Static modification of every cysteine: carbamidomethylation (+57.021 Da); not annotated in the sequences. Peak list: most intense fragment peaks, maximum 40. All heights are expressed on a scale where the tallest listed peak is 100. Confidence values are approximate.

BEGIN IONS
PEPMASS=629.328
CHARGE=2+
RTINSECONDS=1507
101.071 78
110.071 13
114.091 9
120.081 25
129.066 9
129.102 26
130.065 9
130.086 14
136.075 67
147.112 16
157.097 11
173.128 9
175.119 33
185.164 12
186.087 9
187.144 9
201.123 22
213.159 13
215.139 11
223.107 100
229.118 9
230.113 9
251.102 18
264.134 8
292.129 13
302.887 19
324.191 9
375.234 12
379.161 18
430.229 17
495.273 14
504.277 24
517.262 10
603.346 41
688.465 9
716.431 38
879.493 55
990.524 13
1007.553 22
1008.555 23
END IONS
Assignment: SYQYLVESIR (confidence 99%)
Elemental formula: C57H88N14O18
Source protein: 2-methoxy-6-polyprenyl-1,4-benzoquinol methylase, mitochondrial (Coq5, Q9CXI0)
Residues: 280-289
Species: Mus musculus
Precursor neutral mass: 1256.641 Da
Residues whose order the peaks leave open: S1-Y2, S8-I9
Fragment ions: y1 (175.119) | y3 (375.234) | y4 (504.277) | y5 (603.346) | y6 (716.431) | y7 (879.493) | y8 (1007.553) | b2 (251.102) | b3 (379.161) | y8-NH3 (990.524) | y8-H2O²⁺ (495.273) | a2 (223.107) | int(SI-CO) (173.128) | int(LV-CO) (185.164) | int(SI) (201.123) | int(LV) (213.159) | int(VE) (229.118) | int(YQ-CO) (264.134) | int(YQ) (292.129) | imm. Q (101.071) | imm. Y (136.075) | y8 M+1 (1008.555)

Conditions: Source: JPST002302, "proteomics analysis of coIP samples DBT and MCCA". Sample: Mus musculus. Conditions of this sample: treatment: IgG control pull-down. Peptides were produced with trypsin as the protease. The fragmentation method was HCD, and the measurements were made on Q Exactive.